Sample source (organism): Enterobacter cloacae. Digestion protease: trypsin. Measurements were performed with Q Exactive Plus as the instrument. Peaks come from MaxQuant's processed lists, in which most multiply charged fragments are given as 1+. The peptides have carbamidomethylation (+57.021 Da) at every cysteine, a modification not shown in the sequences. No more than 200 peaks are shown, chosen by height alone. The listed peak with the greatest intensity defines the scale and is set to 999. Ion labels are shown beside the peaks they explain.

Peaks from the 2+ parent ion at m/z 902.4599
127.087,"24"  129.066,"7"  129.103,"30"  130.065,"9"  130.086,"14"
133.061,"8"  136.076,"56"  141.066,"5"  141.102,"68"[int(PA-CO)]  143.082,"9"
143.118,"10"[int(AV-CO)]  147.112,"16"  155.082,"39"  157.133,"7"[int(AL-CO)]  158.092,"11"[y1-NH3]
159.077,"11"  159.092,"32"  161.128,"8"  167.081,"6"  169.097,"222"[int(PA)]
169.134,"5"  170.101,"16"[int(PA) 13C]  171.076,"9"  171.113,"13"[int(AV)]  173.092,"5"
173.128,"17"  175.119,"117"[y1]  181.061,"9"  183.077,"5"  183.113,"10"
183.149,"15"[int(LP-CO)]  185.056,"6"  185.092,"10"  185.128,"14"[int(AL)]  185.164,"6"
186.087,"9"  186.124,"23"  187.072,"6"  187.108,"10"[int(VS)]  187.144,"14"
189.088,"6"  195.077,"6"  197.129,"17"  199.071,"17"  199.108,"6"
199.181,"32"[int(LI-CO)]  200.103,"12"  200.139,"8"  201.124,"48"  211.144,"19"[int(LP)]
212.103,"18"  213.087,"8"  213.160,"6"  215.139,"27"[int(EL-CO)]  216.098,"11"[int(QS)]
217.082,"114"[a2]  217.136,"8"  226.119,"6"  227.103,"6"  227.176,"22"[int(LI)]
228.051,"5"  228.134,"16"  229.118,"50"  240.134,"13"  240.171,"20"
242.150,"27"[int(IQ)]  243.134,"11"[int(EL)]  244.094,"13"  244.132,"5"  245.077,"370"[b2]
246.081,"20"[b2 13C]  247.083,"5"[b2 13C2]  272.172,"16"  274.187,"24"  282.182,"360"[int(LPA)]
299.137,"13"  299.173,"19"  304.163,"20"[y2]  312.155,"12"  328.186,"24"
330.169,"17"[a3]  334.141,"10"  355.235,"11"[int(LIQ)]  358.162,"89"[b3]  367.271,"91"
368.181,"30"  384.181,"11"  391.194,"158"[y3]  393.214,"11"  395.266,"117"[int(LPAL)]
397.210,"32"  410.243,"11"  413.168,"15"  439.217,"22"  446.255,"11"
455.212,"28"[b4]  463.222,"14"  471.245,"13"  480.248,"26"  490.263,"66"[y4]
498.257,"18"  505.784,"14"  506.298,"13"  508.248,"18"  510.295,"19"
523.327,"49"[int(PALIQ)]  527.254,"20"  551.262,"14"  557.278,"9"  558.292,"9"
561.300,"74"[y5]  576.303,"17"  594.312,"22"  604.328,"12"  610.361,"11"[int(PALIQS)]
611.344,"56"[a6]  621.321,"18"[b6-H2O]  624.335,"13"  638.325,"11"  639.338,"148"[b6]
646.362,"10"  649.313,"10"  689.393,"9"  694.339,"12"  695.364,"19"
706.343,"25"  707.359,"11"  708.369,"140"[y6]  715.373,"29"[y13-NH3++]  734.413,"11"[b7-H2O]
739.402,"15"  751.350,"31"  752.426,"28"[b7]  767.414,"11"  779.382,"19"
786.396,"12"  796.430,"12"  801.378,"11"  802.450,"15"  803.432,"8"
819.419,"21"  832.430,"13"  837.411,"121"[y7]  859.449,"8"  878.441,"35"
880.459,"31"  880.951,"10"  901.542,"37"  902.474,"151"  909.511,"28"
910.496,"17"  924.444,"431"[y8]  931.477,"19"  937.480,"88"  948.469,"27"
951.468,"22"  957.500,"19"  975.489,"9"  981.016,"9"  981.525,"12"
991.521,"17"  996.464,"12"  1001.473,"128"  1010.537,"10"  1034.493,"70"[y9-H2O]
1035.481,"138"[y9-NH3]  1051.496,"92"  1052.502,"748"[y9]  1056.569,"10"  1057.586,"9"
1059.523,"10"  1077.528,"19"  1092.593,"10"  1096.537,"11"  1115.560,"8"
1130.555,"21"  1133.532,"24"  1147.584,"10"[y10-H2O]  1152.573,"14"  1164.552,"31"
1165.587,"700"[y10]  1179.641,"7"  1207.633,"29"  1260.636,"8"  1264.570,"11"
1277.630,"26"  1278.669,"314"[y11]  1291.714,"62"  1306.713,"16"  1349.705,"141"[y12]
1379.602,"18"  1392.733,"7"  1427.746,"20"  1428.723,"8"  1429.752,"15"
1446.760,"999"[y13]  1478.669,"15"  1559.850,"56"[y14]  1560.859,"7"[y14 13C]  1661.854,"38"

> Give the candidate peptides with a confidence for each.
DELPALIQSEFAVSER [99%]